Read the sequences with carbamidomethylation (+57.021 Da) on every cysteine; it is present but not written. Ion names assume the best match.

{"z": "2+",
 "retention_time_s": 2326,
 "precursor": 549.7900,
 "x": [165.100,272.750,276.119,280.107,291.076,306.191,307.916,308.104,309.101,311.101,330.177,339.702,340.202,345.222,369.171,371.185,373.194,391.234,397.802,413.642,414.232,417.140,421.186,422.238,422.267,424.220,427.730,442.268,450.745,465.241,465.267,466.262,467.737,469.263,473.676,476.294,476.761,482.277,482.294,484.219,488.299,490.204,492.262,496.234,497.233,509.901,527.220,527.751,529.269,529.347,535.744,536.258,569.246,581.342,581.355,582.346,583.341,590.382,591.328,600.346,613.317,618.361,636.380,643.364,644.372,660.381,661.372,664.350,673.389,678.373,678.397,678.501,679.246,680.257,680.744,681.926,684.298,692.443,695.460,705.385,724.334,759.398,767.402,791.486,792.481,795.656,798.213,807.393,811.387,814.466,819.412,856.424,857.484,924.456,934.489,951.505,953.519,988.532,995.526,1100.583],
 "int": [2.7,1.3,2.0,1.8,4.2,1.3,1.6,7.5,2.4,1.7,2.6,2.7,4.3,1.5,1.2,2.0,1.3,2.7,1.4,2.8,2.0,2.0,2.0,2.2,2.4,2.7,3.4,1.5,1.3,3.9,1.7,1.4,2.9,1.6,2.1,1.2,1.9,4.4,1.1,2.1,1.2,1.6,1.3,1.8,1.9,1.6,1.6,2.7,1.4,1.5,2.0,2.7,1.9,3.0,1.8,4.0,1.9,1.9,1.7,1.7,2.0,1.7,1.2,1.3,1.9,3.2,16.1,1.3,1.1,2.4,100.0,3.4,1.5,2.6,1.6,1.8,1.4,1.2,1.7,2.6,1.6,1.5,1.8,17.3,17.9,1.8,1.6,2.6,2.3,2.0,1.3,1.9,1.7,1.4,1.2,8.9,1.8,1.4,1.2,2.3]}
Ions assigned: 345.22: y3, 482.28: y4, 581.36: y5, 678.40: y6, 339.70: y6^2, 791.49: y7, 951.51: y8, 308.10: b2, 421.19: b3, 811.39: b7, 924.46: b8, 661.37: y6-NH3, 934.49: y8-NH3, 467.74: y8-NH3^2, 280.11: a2
Rank 1: FCIPVHGIR (99%)
Molecular formula: C50H79N15O11S | Calculated mass: 1097.5804 Da | Precursor mass error: -13.6 ppm | Explained intensity: 48% | Bond coverage: 8 of 8 | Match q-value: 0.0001 | Order taken from the database: none

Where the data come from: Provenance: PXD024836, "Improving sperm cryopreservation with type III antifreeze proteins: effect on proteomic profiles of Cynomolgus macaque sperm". Recorded for this sample: organism: Macaca fascicularis; material: sperm. Protease: trypsin. Note that the instrument was timsTOF Pro.